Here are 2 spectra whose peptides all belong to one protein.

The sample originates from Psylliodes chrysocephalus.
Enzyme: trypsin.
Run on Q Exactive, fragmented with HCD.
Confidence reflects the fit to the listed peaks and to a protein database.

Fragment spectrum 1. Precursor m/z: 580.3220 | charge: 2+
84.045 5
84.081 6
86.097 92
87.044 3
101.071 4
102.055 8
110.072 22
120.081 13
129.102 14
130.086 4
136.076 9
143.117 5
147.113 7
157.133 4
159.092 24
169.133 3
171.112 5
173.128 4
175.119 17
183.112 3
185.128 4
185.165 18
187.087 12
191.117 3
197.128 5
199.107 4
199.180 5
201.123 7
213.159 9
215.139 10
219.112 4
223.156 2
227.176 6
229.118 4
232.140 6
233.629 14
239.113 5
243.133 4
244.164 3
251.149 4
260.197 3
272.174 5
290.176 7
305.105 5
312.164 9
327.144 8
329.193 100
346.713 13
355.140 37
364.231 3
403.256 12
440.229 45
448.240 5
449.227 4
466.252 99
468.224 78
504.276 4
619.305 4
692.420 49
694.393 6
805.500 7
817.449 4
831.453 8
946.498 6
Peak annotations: 175.119: y1, 232.140: y2, 329.193: y3, 466.252: y4, 692.420: y6, 346.713: y6^2, 805.500: y7, 403.256: y7^2, 355.140: b3, 468.224: b4, 694.393: b6, 831.453: b7, 312.164: y3-NH3, 448.240: y4-H2O, 449.227: y4-NH3, 84.045: a1, 327.144: a3, 440.229: a4, 199.180: LL-CO internal, 223.156: IH-CO internal, 227.176: LL internal, 251.149: IH internal, 364.231: LIH internal, 86.097: immonium L/I, 101.071: immonium Q, 110.072: immonium H, 159.092: immonium W
Proposed peptide: (pyro)-QGWLLIHPGR
Estimated confidence: confident
Other candidates: nothing close

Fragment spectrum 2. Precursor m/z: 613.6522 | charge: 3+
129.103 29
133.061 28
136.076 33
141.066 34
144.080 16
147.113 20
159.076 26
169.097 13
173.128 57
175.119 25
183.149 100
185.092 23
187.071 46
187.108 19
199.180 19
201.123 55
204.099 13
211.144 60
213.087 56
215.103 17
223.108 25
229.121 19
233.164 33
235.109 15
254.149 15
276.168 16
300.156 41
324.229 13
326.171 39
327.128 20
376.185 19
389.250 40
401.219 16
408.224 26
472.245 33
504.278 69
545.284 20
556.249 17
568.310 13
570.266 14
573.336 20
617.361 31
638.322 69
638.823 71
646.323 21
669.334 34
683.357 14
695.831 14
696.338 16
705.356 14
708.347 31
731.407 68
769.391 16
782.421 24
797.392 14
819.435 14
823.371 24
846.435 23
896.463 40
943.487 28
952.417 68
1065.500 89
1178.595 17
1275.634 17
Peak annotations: 175.119: y1, 276.168: y2, 389.250: y3, 504.278: y4, 617.361: y5, 731.407: y6, 846.435: y7, 943.487: y8, 472.245: y8^2, 215.103: b2, 556.249: b5, 669.334: b6, 782.421: b7, 896.463: b8, 326.171: b6-H2O^2, 187.108: a2, 327.128: NPD internal
Proposed peptide: VDFGHLINPDNLDITR
Estimated confidence: confident
Other candidates: nothing close

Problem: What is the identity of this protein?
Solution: Fe2OG dioxygenase domain-containing protein (PSYICH_LOCUS13882, A0A9P0GJZ7).

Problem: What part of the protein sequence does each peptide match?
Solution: VDFGHLINPDNLDITR (503-518), QGWLLIHPGR (706-715).

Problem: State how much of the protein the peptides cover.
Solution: A total of 26 of 739 residues (4%).